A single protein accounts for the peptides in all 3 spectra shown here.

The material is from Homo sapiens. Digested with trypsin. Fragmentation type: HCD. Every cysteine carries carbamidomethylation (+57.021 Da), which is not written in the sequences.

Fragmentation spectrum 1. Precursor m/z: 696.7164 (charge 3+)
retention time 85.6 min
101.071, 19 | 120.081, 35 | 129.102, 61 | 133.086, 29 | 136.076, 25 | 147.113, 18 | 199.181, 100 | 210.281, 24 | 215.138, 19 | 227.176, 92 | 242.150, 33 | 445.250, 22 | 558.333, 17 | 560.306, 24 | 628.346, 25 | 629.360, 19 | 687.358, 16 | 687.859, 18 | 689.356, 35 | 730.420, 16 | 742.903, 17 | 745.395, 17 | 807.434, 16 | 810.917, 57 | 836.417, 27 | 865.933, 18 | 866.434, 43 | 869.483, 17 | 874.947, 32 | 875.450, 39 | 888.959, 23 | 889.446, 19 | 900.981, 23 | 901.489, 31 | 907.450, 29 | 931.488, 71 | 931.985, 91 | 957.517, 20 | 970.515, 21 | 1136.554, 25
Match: LLLQNELKTQAFEADNLK
Estimated confidence: 99%
Peak identities: 101.071 -> Imm-Q; 120.081 -> Imm-F; 129.102 -> y1-H2O; 147.113 -> y1; 199.181 -> a2; 227.176 -> b2; 242.150 -> internal-LQ; 560.306 -> y5; 689.356 -> y6; 810.917 -> y14^2; 836.417 -> y7; 865.933 -> y15-H2O^2; 866.434 -> y15-NH3^2; 874.947 -> y15^2; 875.450 -> y15^2 13C; 889.446 -> y8-H2O; 907.450 -> y8; 931.488 -> y16^2; 931.985 -> y16^2 13C; 1136.554 -> y10

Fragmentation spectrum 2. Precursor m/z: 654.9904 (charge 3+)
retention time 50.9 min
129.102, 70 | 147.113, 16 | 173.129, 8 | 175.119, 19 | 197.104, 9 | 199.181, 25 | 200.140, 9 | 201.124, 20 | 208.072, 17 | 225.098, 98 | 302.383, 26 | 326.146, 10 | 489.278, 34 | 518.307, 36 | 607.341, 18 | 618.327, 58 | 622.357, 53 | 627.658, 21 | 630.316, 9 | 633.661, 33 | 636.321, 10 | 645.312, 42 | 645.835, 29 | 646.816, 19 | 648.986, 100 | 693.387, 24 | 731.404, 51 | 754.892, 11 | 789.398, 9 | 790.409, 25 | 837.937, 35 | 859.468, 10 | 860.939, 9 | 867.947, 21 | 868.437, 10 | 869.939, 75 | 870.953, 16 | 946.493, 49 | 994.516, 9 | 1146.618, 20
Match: SHTEM(ox)SKSISQLESLNR
Estimated confidence: 99%
Peak identities: 173.129 -> internal-SI-CO; 175.119 -> y1; 197.104 -> a2; 201.124 -> internal-SI; 225.098 -> b2; 326.146 -> b3; 489.278 -> y4; 618.327 -> y5; 633.661 -> precursor-CH4SO^3; 648.986 -> precursor-H2O^3; 731.404 -> y6; 754.892 -> y13^2; 837.937 -> y15-CH4SO^2; 859.468 -> y7; 860.939 -> y15-H2O^2; 869.939 -> y15^2; 946.493 -> y8; 1146.618 -> y10

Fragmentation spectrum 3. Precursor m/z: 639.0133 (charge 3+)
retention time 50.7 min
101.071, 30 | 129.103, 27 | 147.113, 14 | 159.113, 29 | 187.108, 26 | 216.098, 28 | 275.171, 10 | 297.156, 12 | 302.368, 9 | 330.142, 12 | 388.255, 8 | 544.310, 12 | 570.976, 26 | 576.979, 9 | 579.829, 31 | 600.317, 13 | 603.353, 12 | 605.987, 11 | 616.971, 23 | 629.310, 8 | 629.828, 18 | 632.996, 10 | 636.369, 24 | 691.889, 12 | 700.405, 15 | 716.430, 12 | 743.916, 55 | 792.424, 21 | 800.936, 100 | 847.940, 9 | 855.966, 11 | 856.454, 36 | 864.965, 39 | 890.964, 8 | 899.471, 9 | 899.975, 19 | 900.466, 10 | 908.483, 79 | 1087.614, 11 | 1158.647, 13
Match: VSQNSQLANEKLSQLQK
Estimated confidence: 99%
Peak identities: 101.071 -> Imm-Q; 129.103 -> y1-H2O; 147.113 -> y1; 159.113 -> a2; 187.108 -> b2; 216.098 -> internal-SQ; 275.171 -> y2; 297.156 -> b3-H2O; 330.142 -> internal-SQN; 388.255 -> y3; 544.310 -> y9^2; 576.979 -> y15^3; 579.829 -> y10^2; 603.353 -> y5; 605.987 -> y16^3; 636.369 -> y11^2; 691.889 -> y12-NH3^2; 700.405 -> y12^2; 716.430 -> y6; 743.916 -> y13^2; 792.424 -> y14-NH3^2; 800.936 -> y14^2; 855.966 -> y15-H2O^2; 856.454 -> y15-NH3^2; 864.965 -> y15^2; 899.471 -> y16-H2O^2; 899.975 -> y16-NH3^2; 908.483 -> y16^2; 1087.614 -> y9; 1158.647 -> y10

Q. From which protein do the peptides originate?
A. Rho-associated protein kinase 1 (ROCK1, Q13464).

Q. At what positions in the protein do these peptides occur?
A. VSQNSQLANEKLSQLQK (529-545), SHTEMSKSISQLESLNR (567-583), LLLQNELKTQAFEADNLK (784-801).

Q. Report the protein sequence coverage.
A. Coverage by residue: 52 of 1354 (4%).